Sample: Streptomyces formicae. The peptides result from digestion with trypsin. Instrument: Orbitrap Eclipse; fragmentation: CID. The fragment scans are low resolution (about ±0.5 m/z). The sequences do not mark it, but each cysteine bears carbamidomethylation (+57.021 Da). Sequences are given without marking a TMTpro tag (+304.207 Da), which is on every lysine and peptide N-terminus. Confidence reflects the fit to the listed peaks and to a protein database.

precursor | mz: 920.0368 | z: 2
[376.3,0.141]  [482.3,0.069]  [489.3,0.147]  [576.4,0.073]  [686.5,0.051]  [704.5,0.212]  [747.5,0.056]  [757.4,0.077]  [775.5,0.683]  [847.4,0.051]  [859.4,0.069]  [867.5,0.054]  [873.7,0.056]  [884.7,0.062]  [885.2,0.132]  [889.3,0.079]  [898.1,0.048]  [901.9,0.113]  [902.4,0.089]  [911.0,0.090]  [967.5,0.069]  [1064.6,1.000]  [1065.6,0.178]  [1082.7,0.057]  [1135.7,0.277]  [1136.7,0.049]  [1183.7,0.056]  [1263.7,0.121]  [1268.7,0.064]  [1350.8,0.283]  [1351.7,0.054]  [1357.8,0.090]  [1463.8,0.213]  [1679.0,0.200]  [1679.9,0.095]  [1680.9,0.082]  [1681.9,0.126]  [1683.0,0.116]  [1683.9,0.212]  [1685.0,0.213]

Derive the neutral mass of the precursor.
1838.059 Da, which is the difference m/z − 1.00728 multiplied by 2.

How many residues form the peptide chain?
The peptide has 15 residues.

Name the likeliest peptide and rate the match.
* ALSQAPPLTSSPPIR (confidence 99%)

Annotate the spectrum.
y4 (482.3), y9 (967.5), y10 +P (1064.6), y11 +A (1135.7), y12 +Q (1263.7), y13 +S (1350.8), y14 +L (1463.8), b1 +A (376.3), b2 +L (489.3), b3 +S (576.4), b4 +Q (704.5), b5 +A (775.5), b8 +PPL (1082.7), b9 +T (1183.7), b11 +SS (1357.8), b4-H2O (686.5), a5 (747.5), precursor-H2O^2 (911.0), y11 iso1 (1136.7), y13 iso1 (1351.7)

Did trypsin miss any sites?
No.

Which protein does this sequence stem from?
Condensation protein (KY5_2493, A0A291Q708), residues 112 to 126.